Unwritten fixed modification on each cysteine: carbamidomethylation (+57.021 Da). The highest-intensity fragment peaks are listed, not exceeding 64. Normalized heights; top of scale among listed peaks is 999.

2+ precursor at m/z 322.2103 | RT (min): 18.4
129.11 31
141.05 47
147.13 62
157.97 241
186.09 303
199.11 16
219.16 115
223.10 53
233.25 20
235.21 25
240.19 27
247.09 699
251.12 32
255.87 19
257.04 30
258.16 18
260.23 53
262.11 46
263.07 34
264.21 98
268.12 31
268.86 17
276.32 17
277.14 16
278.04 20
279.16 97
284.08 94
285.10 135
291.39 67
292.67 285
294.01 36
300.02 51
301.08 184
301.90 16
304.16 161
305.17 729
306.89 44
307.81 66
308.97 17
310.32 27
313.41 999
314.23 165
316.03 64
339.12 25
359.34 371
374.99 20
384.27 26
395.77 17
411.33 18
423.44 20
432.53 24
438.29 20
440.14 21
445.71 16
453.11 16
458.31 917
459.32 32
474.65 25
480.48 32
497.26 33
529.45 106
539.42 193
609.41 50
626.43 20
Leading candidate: AGGVLVK (0.70)
Observed mass: 642.406 Da
Matched peaks:
147.13  y1
157.97  a3
186.09  b3
285.10  b4
313.41  precursor-H2O(2+)
359.34  y3
458.31  y4
459.32  y4 iso1

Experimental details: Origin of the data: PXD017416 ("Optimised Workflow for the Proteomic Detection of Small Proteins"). Sample from Bacillus subtilis subsp. subtilis str. 168. Sample conditions: strain: 168 trp+; material: cells; extract: Lys-C digest; method: LTQ Orbitrap Elite, CID. Precursor fragmentation: CID. Fragment tolerance: 0.5 m/z.